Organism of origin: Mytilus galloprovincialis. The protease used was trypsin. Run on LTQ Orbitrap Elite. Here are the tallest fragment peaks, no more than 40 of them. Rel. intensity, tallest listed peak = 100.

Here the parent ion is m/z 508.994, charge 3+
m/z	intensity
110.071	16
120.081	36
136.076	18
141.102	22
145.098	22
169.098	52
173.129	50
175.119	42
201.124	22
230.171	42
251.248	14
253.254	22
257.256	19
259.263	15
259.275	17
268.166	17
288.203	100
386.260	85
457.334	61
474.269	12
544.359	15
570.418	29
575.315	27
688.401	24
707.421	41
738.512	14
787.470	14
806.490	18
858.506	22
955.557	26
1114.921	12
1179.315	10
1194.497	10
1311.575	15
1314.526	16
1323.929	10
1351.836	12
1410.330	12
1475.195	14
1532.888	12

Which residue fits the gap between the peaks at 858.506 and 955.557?
Here the gap is 97.051, a match for proline (P) with its residue mass of 97.053.

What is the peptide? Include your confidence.
VK(+229.16)LPAVLTADLR, probability 99%

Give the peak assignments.
y1 +R at 175.119, y2 +L at 288.203, y4 +AD at 474.269, y5 +T at 575.315, y6 +L at 688.401, y7 +V at 787.470, y8 +A at 858.506, y9 +P at 955.557, b2 +VK(+229.16) at 457.334, b3 +L at 570.418, b5 +PA at 738.512, internal PAV at 268.166, cleaved tag at 230.171

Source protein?
Electron transfer flavoprotein subunit beta (MGAL_10B014513, A0A8B6FWX7), residues 268 to 279.

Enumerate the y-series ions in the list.
y1, y2, y4, y5, y6, y7, y8 and y9.

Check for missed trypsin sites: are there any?
It contains 1, located after K2.

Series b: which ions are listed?
b2, b3 and b5.